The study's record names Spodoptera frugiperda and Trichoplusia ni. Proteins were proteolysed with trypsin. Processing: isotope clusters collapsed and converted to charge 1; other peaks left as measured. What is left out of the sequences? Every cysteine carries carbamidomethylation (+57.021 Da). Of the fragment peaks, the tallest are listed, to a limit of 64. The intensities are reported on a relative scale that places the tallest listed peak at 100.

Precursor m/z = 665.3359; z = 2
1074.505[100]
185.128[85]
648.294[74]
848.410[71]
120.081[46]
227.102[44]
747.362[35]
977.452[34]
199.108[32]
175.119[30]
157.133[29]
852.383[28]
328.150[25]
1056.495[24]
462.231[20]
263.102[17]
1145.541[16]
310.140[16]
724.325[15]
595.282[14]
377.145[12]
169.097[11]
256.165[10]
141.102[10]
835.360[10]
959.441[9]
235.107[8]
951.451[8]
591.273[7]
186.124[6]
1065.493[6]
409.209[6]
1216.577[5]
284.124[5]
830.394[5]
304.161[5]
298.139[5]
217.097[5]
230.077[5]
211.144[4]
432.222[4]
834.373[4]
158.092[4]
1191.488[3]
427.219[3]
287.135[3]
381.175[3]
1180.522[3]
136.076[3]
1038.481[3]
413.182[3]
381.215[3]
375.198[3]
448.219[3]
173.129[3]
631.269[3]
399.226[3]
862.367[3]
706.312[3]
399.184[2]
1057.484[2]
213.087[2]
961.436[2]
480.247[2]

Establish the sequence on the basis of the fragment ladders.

The precursor is at m/z 665.3359, its charge is 2+, and its neutral mass is 1328.657 Da.

y series, C-terminal end first, starting from the mass of water plus a proton (19.018):
y1 175.119: +156.101 = R
y2 304.161: +129.042 = E
y3 375.198: +71.037 = A
y4 462.231: +87.033 = S
y5 591.273: +129.042 = E
y6 648.294: +57.021 = G
y7 747.362: +99.068 = V
y8 848.410: +101.048 = T
y9 977.452: +129.042 = E
y10 1074.505: +97.053 = P
y11 1145.541: +71.036 = A
y12 1216.577: +71.036 = A
The gap from the last y ion to the whole peptide (MH+) is 113.09, which corresponds to L/I

b series | from N-terminus | start H+ (1.007):
b2 185.128: +184.121 = tentatively A + L/I, order unknown
b3 256.165: +71.037 = A

The peptide assignment is LAAPETVGESAER, for which the calculated mass is 1328.657 Da. The mass differences alone cannot distinguish L from I.

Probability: 99%
Annotated peaks: 1074.505 (y10+) | 185.128 (b2+) | 648.294 (y6+) | 848.410 (y8+) | 227.102 (int. PE) | 747.362 (y7+) | 977.452 (y9+) | 199.108 (int. PE-CO) | 175.119 (y1+) | 157.133 (a2+) | 328.150 (int. PET) | 1056.495 (y10-H2O+) | 462.231 (y4+) | 1145.541 (y11+) | 310.140 (int. PET-H2O) | 169.097 (int. AP) | 256.165 (b3+) | 141.102 (int. AP-CO) | 959.441 (y9-H2O+) | 591.273 (y5+) | 1216.577 (y12+) | 830.394 (y8-H2O+) | 304.161 (y2+) | 298.139 (int. APE) | 158.092 (y1-NH3+) | 427.219 (int. PETV) | 287.135 (y2-NH3+) | 375.198 (y3+) | 631.269 (y6-NH3+) | 399.184 (int. APET) | 1057.484 (y10-NH3+)